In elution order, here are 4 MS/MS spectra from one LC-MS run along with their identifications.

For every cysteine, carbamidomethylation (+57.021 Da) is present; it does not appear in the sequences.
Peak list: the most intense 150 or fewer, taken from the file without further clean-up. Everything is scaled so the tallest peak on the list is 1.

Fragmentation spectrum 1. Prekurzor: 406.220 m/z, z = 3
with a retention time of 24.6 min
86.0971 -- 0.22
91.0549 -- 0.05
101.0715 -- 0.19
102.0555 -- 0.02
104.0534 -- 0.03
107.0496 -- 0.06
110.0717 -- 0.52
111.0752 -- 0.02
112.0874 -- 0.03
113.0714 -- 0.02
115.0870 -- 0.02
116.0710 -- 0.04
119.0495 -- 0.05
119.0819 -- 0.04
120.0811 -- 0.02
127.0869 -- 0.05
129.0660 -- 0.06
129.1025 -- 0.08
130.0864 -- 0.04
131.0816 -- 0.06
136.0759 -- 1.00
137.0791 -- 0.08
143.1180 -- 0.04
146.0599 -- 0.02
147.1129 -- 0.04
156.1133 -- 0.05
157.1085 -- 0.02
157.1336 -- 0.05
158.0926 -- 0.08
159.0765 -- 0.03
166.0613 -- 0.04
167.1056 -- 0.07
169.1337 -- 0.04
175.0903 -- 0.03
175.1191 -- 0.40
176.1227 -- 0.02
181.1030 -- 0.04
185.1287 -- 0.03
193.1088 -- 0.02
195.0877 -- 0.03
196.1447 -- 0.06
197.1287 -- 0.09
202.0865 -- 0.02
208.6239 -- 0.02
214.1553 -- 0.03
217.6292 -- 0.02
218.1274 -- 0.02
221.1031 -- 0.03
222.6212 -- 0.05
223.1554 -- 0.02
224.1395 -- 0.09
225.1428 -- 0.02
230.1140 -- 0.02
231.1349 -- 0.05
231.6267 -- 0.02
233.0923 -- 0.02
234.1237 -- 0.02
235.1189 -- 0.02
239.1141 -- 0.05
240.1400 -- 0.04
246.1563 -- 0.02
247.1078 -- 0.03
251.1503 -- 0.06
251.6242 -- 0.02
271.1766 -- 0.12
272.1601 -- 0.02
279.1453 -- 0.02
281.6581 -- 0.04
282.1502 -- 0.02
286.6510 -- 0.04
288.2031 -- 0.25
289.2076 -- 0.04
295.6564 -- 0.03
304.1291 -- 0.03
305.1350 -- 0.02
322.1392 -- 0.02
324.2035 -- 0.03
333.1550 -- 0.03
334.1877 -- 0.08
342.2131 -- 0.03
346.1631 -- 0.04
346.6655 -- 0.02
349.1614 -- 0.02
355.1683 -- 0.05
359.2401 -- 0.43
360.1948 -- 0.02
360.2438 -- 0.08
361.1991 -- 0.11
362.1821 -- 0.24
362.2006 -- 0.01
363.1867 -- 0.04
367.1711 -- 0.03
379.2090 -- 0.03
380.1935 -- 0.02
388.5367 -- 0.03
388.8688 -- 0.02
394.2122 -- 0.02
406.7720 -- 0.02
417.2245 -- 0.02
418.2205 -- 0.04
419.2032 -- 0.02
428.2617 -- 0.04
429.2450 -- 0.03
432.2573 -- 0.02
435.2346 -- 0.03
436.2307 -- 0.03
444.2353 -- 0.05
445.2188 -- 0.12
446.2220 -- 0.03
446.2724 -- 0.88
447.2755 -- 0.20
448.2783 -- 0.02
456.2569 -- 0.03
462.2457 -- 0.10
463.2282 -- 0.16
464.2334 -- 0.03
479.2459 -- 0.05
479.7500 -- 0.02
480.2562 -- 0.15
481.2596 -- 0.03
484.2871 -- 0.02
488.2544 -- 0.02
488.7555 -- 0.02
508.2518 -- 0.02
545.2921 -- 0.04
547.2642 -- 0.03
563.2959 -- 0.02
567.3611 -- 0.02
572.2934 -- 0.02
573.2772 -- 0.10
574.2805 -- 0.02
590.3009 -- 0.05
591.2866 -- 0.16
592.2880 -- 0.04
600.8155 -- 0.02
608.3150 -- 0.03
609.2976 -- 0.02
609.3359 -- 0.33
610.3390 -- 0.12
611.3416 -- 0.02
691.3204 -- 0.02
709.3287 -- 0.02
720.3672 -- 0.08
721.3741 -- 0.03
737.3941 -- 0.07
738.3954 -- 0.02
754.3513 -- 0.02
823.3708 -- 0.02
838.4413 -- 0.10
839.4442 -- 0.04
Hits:
1) QIHTQYSALR: 99%
Chemical formula: C53H85N17O16
Bond coverage: 8 of 9
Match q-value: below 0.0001
Residues whose order the peaks leave open: Q1-I2
Fragment annotation: 86.0971 is L/I immonium; 101.0715 is a1; 110.0717 is H immonium; 111.0752 is H immonium iso1; 112.0874 is R-NH3 immonium; 131.0816 is SA-CO internal; 136.0759 is Y immonium; 137.0791 is Y immonium iso1; 157.1085 is y1-H2O; 157.1336 is AL-CO internal; 158.0926 is y1-NH3; 159.0765 is SA internal; 175.1191 is y1; 176.1227 is y1 iso1; 181.1030 is b3-H2O^2; 185.1287 is AL internal; 214.1553 is a2; 221.1031 is HT-H2O internal; 223.1554 is IH-CO internal; 224.1395 is b2-H2O; 225.1428 is b2-H2O iso1; 230.1140 is TQ internal; 231.6267 is b4-H2O^2; 239.1141 is HT internal; 251.1503 is IH internal; 271.1766 is y2-NH3; 272.1601 is SAL internal; 288.2031 is y2; 289.2076 is y2 iso1; 295.6564 is b5-H2O^2; 304.1291 is YSA-H2O internal; 305.1350 is YSA-H2O internal iso1; 322.1392 is YSA internal; 342.2131 is y3-NH3; 349.1614 is HTQ-H2O internal; 359.2401 is y3; 360.1948 is y6-H2O^2; 360.2438 is y3 iso1; 361.1991 is b3-H2O; 362.1821 is b3-NH3; 362.2006 is b3-H2O iso1; 363.1867 is b3-NH3 iso1; 367.1711 is HTQ internal; 379.2090 is b3; 428.2617 is y4-H2O; 429.2450 is y4-NH3; 446.2724 is y4; 447.2755 is y4 iso1; 448.2783 is y4 iso2; 462.2457 is b4-H2O; 463.2282 is b4-NH3; 464.2334 is b4-NH3 iso1; 479.2459 is y8-H2O^2; 479.7500 is y8-H2O^2 iso1; 480.2562 is b4; 481.2596 is b4 iso1; 488.2544 is y8^2; 488.7555 is y8^2 iso1; 590.3009 is b5-H2O; 591.2866 is b5-NH3; 592.2880 is b5-NH3 iso1; 608.3150 is b5; 609.3359 is y5; 610.3390 is y5 iso1; 611.3416 is y5 iso2; 720.3672 is y6-NH3; 721.3741 is y6-NH3 iso1; 737.3941 is y6; 738.3954 is y6 iso1; 754.3513 is b6-NH3; 838.4413 is y7; 839.4442 is y7 iso1

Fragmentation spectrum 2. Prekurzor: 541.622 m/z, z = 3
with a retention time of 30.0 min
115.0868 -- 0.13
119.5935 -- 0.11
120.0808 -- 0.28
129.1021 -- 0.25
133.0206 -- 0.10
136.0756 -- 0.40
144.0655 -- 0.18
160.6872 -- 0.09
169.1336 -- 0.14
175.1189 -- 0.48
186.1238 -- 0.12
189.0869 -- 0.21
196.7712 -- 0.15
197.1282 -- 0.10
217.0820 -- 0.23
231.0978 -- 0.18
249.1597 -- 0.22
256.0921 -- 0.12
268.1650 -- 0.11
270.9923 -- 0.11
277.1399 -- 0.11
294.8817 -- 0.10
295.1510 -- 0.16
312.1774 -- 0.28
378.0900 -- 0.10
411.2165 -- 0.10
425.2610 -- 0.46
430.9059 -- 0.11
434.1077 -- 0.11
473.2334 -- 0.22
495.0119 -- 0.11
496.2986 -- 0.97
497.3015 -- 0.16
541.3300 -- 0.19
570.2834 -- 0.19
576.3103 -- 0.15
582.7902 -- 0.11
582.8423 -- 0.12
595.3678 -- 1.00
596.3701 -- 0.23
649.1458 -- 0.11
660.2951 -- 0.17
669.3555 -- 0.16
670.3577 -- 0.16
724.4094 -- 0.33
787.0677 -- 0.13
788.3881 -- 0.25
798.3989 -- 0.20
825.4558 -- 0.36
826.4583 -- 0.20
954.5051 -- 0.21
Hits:
1) DTGKAPVETEVAIHR: 99%
Chemical formula: C69H115N21O24
Bond coverage: 11 of 14
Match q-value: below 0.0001
Residues whose order the peaks leave open: D1-T2, G3-A5
Fragment annotation: 169.1336 is PV-CO internal; 175.1189 is y1; 186.1238 is GK internal; 189.0869 is a2; 197.1282 is PV internal; 217.0820 is b2; 231.0978 is ET internal; 256.0921 is b3-H2O; 268.1650 is APV internal; 295.1510 is y2-NH3; 312.1774 is y2; 425.2610 is y3; 473.2334 is b5; 496.2986 is y4; 497.3015 is y4 iso1; 570.2834 is b6; 595.3678 is y5; 596.3701 is y5 iso1; 669.3555 is b7; 724.4094 is y6; 798.3989 is b8; 825.4558 is y7; 826.4583 is y7 iso1; 954.5051 is y8

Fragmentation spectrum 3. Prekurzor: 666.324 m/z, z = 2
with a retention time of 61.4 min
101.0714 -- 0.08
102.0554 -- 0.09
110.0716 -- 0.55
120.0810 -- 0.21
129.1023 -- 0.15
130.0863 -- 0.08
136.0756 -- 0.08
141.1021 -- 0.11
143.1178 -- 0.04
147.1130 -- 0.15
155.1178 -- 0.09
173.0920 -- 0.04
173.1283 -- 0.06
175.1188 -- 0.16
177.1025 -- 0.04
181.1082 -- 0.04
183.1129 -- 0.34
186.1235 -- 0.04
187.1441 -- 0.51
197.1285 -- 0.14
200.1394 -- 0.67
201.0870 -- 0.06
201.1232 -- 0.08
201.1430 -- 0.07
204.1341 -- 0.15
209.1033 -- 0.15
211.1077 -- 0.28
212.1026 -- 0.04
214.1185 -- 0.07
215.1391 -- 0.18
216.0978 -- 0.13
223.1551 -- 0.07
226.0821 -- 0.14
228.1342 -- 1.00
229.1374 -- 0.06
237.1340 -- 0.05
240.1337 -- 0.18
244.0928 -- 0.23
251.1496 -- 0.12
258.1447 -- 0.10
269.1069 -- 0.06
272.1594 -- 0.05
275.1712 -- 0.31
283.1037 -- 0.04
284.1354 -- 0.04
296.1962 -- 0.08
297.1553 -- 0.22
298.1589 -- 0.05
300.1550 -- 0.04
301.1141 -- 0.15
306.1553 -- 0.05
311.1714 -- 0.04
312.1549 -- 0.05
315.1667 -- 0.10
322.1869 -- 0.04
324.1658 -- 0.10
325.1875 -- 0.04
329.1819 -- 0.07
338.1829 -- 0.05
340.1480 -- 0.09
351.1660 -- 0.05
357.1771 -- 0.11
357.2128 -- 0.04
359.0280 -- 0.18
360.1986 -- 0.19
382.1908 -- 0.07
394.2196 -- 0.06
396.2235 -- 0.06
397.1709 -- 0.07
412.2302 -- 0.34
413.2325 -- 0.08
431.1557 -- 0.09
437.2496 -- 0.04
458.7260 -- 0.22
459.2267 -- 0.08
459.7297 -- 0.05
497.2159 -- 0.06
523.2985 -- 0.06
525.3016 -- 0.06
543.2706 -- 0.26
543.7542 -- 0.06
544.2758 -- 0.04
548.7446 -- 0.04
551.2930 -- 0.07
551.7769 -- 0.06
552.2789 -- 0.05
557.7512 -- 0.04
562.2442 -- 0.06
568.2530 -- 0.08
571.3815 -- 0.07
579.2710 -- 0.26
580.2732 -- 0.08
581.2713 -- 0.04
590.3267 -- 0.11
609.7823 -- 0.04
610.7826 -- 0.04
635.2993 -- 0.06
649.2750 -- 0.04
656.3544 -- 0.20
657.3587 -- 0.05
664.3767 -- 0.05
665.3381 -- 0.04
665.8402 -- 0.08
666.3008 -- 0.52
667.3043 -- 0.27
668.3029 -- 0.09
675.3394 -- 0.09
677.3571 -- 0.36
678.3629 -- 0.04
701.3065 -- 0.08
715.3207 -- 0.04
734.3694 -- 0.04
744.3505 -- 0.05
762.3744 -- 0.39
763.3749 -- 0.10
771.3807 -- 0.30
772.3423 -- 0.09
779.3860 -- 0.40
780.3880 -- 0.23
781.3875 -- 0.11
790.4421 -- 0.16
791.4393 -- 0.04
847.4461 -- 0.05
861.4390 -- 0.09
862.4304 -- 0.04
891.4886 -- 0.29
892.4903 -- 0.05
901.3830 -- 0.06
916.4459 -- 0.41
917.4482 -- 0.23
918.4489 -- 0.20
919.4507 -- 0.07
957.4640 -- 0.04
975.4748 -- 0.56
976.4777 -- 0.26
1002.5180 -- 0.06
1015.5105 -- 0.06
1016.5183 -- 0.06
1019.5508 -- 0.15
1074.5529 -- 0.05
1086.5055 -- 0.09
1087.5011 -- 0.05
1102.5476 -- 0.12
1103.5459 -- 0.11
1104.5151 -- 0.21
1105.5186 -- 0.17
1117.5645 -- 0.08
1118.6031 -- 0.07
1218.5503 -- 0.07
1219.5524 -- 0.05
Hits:
1) INEGFDLMHAGK: 99%
Chemical formula: C58H90N16O18S
Bond coverage: 10 of 11
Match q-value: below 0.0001
Residues whose order the peaks leave open: G4-F5
Fragment annotation: 102.0554 is E immonium; 110.0716 is H immonium; 120.0810 is F immonium; 129.1023 is y1-H2O; 130.0863 is y1-NH3; 147.1130 is y1; 186.1235 is y2-H2O; 200.1394 is a2; 201.1430 is a2 iso1; 204.1341 is y2; 211.1077 is b2-NH3; 228.1342 is b2; 229.1374 is b2 iso1; 258.1447 is y3-NH3; 275.1712 is y3; 283.1037 is NEG-H2O internal; 301.1141 is NEG internal; 329.1819 is a3; 340.1480 is b3-NH3; 357.1771 is b3; 382.1908 is LMH internal; 394.2196 is y4-H2O; 397.1709 is b4-NH3; 412.2302 is y4; 413.2325 is y4 iso1; 497.2159 is DLMH internal; 543.2706 is y5; 543.7542 is y10-H2O^2; 544.2758 is y5 iso1; 609.7823 is y11^2; 656.3544 is y6; 657.3587 is y6 iso1; 771.3807 is y7; 957.4640 is y9-H2O; 975.4748 is y9; 976.4777 is y9 iso1; 1086.5055 is y10-H2O; 1087.5011 is y10-H2O iso1; 1104.5151 is y10; 1105.5186 is y10 iso1; 1218.5503 is y11; 1219.5524 is y11 iso1

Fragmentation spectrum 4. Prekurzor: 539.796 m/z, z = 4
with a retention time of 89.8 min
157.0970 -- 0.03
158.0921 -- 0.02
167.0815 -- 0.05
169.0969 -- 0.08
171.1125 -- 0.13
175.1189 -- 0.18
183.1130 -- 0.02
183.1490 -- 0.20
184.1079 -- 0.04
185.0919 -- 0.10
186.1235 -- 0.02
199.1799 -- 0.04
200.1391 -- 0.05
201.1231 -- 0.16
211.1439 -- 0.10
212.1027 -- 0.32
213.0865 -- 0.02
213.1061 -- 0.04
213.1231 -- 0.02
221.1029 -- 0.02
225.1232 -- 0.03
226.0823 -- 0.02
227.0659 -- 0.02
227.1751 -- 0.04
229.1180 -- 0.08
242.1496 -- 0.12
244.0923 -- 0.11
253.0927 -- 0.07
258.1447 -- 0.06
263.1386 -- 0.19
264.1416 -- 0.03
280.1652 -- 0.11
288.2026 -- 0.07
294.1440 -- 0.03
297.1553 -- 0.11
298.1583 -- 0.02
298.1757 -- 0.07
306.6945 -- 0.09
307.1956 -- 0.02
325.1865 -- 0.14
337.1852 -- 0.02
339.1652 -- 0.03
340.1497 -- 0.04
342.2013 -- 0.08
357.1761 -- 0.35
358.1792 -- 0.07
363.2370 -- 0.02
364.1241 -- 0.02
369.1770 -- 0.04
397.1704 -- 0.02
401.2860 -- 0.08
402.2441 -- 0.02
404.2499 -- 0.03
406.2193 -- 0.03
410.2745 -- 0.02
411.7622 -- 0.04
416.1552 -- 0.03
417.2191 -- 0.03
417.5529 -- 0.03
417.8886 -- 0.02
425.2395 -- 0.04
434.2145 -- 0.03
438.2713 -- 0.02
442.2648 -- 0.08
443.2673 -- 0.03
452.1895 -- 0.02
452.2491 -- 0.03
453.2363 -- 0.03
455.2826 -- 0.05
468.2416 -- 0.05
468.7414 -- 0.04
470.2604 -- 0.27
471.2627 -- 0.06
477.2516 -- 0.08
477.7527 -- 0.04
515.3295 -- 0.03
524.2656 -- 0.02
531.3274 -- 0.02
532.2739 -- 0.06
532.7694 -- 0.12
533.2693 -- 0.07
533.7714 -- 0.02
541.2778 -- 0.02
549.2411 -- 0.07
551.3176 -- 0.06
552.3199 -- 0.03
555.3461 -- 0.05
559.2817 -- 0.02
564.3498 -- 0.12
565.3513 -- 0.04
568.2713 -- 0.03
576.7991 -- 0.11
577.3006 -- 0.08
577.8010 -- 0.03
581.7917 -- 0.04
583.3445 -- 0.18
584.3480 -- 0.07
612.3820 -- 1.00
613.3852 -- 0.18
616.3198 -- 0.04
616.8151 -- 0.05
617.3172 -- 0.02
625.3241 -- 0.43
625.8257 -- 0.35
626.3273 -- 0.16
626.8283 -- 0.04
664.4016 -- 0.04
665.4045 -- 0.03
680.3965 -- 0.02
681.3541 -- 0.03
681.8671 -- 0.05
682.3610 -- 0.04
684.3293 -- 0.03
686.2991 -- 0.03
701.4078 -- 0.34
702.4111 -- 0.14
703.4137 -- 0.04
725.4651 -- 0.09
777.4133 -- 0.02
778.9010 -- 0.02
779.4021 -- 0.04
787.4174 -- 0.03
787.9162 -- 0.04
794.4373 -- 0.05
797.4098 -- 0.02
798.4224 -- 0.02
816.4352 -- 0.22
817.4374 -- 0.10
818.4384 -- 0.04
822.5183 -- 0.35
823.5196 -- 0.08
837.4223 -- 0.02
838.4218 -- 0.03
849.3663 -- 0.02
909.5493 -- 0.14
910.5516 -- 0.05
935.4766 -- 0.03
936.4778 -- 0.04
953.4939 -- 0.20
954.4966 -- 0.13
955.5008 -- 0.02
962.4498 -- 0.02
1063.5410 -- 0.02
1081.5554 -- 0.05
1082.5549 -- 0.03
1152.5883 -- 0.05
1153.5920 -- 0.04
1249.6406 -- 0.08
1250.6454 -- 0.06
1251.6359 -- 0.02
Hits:
1) IQDILPNLPAQHDHYLLR: 99%
Chemical formula: C98H154N28O27
Bond coverage: 16 of 17
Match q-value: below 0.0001
Residues whose order the peaks leave open: I1-Q2
Fragment annotation: 158.0921 is y1-NH3; 169.0969 is PA internal; 175.1189 is y1; 183.1490 is LP-CO internal; 184.1079 is PN-CO internal; 199.1799 is IL-CO internal; 201.1231 is DI-CO internal; 211.1439 is LP internal; 212.1027 is PN internal; 213.1061 is PN internal iso1; 225.1232 is b2-NH3; 227.1751 is IL internal; 229.1180 is DI internal; 242.1496 is b2; 244.0923 is QD internal; 253.0927 is HD internal; 288.2026 is y2; 297.1553 is PAQ internal; 298.1583 is PAQ internal iso1; 325.1865 is LPN internal; 339.1652 is b3-H2O; 340.1497 is b3-NH3; 342.2013 is DIL internal; 357.1761 is b3; 358.1792 is b3 iso1; 401.2860 is y3; 416.1552 is DHY internal; 417.2191 is y10^3; 417.5529 is y10^3 iso1; 417.8886 is y10^3 iso2; 434.2145 is PAQH internal; 438.2713 is ILPN internal; 442.2648 is a4; 443.2673 is a4 iso1; 452.1895 is AQHD internal; 452.2491 is b4-H2O; 453.2363 is b4-NH3; 468.2416 is y7-H2O^2; 468.7414 is y7-H2O^2 iso1; 470.2604 is b4; 471.2627 is b4 iso1; 477.2516 is y7^2; 477.7527 is y7^2 iso1; 532.2739 is y8-H2O^2; 532.7694 is y8-NH3^2; 533.2693 is y8-NH3^2 iso1; 533.7714 is y8-NH3^2 iso2; 549.2411 is PAQHD internal; 555.3461 is a5; 564.3498 is y4; 565.3513 is y4 iso1; 576.7991 is y9^2; 577.3006 is y9^2 iso1; 577.8010 is y9^2 iso2; 583.3445 is b5; 584.3480 is b5 iso1; 616.3198 is y10-H2O^2; 616.8151 is y10-NH3^2; 617.3172 is y10-NH3^2 iso1; 625.3241 is y10^2; 625.8257 is y10^2 iso1; 626.3273 is y10^2 iso2; 626.8283 is y10^2 iso3; 680.3965 is b6; 681.8671 is y11^2; 686.2991 is PAQHDH internal; 701.4078 is y5; 702.4111 is y5 iso1; 703.4137 is y5 iso2; 777.4133 is b7-NH3; 778.9010 is y13-NH3^2; 779.4021 is y13-NH3^2 iso1; 787.4174 is y13^2; 787.9162 is y13^2 iso1; 794.4373 is b7; 798.4224 is y6-H2O; 816.4352 is y6; 817.4374 is y6 iso1; 818.4384 is y6 iso2; 935.4766 is y7-H2O; 936.4778 is y7-H2O iso1; 953.4939 is y7; 954.4966 is y7 iso1; 955.5008 is y7 iso2; 1063.5410 is y8-H2O; 1081.5554 is y8; 1082.5549 is y8 iso1; 1152.5883 is y9; 1153.5920 is y9 iso1; 1249.6406 is y10; 1250.6454 is y10 iso1

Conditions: The material is from Dicentrarchus labrax. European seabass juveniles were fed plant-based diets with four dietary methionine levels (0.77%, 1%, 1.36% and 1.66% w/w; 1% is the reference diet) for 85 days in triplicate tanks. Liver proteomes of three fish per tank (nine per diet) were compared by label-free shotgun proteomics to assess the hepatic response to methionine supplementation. Experimental condition: material: liver; time: 85 days of feeding. Proteolysis was carried out with trypsin. Run on Q Exactive.